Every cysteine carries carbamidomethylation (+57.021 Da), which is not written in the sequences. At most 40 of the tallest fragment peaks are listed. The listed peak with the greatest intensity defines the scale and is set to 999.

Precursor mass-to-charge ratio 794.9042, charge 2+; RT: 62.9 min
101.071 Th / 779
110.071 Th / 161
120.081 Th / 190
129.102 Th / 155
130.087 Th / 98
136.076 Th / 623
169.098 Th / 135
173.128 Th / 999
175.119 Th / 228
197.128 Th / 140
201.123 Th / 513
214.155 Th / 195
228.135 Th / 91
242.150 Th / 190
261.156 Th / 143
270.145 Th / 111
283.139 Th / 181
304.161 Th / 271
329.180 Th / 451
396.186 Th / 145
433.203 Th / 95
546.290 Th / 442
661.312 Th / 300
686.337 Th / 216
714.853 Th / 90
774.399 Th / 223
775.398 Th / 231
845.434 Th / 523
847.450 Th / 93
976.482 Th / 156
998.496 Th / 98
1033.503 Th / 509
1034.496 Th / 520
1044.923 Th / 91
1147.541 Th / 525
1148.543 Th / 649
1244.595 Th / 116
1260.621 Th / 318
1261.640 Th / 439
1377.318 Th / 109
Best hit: SLQLNGMALDLEER
Certainty: 0.99
Molecular formula: C66H113N19O24S; Theoretical neutral mass: 1587.7927 Da; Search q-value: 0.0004; Order not fixed by the main ion series: S1-L2
Identified fragments:
101.071 Th / 779 (imm Q)
110.071 Th / 161 (none)
120.081 Th / 190 (none)
129.102 Th / 155 (none)
130.087 Th / 98 (none)
136.076 Th / 623 (none)
169.098 Th / 135 (none)
173.128 Th / 999 (a2)
175.119 Th / 228 (y1)
197.128 Th / 140 (none)
201.123 Th / 513 (b2)
214.155 Th / 195 (int LQ-CO)
228.135 Th / 91 (int LN)
242.150 Th / 190 (int LQ)
261.156 Th / 143 (none)
270.145 Th / 111 (none)
283.139 Th / 181 (none)
304.161 Th / 271 (y2)
329.180 Th / 451 (b3)
396.186 Th / 145 (none)
433.203 Th / 95 (y3)
546.290 Th / 442 (y4)
661.312 Th / 300 (y5)
686.337 Th / 216 (y12-NH3²⁺)
714.853 Th / 90 (none)
774.399 Th / 223 (y6)
775.398 Th / 231 (none)
845.434 Th / 523 (y7)
847.450 Th / 93 (none)
976.482 Th / 156 (y8)
998.496 Th / 98 (none)
1033.503 Th / 509 (y9)
1034.496 Th / 520 (none)
1044.923 Th / 91 (none)
1147.541 Th / 525 (y10)
1148.543 Th / 649 (y10 iso1)
1244.595 Th / 116 (none)
1260.621 Th / 318 (y11)
1261.640 Th / 439 (none)
1377.318 Th / 109 (none)

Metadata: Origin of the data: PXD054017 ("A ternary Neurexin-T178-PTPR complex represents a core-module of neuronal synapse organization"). The study covers Mus musculus and Rattus norvegicus. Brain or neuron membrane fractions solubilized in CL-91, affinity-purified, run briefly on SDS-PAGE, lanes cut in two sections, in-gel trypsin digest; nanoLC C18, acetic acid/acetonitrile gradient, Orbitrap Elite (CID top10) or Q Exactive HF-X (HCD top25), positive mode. The digestion used trypsin.